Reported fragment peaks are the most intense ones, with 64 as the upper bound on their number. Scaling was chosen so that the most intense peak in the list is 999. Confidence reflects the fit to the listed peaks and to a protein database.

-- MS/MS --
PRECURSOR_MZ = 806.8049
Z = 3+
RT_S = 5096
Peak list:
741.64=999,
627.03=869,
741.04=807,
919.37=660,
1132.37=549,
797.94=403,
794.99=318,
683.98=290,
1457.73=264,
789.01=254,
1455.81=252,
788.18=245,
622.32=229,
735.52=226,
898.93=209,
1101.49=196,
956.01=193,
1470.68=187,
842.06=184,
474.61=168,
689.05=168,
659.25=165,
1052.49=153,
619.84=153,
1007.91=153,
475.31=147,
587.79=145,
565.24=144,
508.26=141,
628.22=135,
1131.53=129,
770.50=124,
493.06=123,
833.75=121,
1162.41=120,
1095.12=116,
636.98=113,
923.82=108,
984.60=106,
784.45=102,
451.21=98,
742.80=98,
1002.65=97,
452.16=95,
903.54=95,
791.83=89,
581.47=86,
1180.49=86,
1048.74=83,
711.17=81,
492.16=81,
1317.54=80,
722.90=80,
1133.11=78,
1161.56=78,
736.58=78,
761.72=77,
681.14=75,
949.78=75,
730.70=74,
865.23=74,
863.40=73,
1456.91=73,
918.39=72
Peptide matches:
1. (tmtpro)-VVSVLTVVHQDW(ox)LNGK(tmtpro), 90%
Elemental formula: C98[13C]14H182N24[15N]4O30
Calculated mass: 2417.3928 Da
Precursor error: +0.0 ppm
Cleavages seen: 12 of 15
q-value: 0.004
Precursor neutral mass: 2417.393 Da
Ion assignments: 451.21: y1, 475.31: a2, 508.26: y2, 619.84: b9^2+, 622.32: y3, 659.25: y8^2+, 683.98: b10^2+, 735.52: y4, 736.58: y4 M+1, 741.64: b11^2+, 784.45: b5-18, 865.23: y12^2+, 898.93: b13^2+, 903.54: b6, 919.37: y5-18, 956.01: b14^2+, 984.60: b15^2+ or b7-18, 1002.65: b7, 1007.91: y15^2+, 1052.49: y6, 1101.49: b8, 1180.49: y7, 1317.54: y8

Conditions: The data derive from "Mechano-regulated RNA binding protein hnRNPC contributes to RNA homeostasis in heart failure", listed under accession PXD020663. Organism(s): Homo sapiens. Peptides were generated by digestion with trypsin. Peptides were fragmented with CID and the spectra were recorded on Orbitrap Fusion Lumos. Expect fragment mass errors of up to 0.5 m/z.